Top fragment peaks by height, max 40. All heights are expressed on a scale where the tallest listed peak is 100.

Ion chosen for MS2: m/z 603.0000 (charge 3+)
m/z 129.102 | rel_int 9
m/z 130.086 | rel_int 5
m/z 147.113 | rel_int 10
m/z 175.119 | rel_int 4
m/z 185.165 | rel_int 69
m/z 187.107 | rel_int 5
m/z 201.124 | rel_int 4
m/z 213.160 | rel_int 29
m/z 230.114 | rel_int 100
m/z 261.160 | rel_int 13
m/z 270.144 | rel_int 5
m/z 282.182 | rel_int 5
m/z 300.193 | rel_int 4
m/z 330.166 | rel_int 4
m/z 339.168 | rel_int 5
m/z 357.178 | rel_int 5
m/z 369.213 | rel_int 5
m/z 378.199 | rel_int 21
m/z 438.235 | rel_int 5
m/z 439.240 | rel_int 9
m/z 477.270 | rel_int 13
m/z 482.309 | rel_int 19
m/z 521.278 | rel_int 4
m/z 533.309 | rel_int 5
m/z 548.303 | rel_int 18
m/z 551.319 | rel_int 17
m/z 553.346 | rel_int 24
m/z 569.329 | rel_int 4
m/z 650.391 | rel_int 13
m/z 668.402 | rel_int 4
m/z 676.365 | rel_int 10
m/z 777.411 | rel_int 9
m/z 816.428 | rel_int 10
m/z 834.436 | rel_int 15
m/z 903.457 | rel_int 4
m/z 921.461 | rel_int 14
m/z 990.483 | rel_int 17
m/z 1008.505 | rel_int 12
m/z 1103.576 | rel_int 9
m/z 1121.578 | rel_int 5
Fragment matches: 129.102 (y1-H2O), 130.086 (y1-NH3), 147.113 (y1), 185.165 (a2), 187.107 (internal VS), 201.124 (internal TV), 213.160 (b2), 230.114 (internal TQ), 282.182 (b3-H2O), 300.193 (b3), 330.166 (y7-NH3++), 378.199 (y4), 477.270 (y5), 548.303 (y6), 569.329 (b6-H2O), 668.402 (b7-H2O), 676.365 (y7), 777.411 (y8), 816.428 (y9-H2O), 834.436 (y9), 903.457 (y10-H2O), 921.461 (y10), 990.483 (y11-H2O), 1008.505 (y11), 1103.576 (y12-H2O), 1121.578 (y12)
Best match: IVSTVSVLSSGTQAVSGSK, probability 99%
PTMs: none
Precursor error: +2.6 ppm
Intensity explained: 76%
Bonds covered: 12 of 18
Taxon: Homo sapiens
Measured neutral mass: 1805.978 Da
Order not shown by the fragments: I1-V2, T4-V7, S16-S18

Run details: The sample derives from Homo sapiens. Note that fragmentation was by HCD.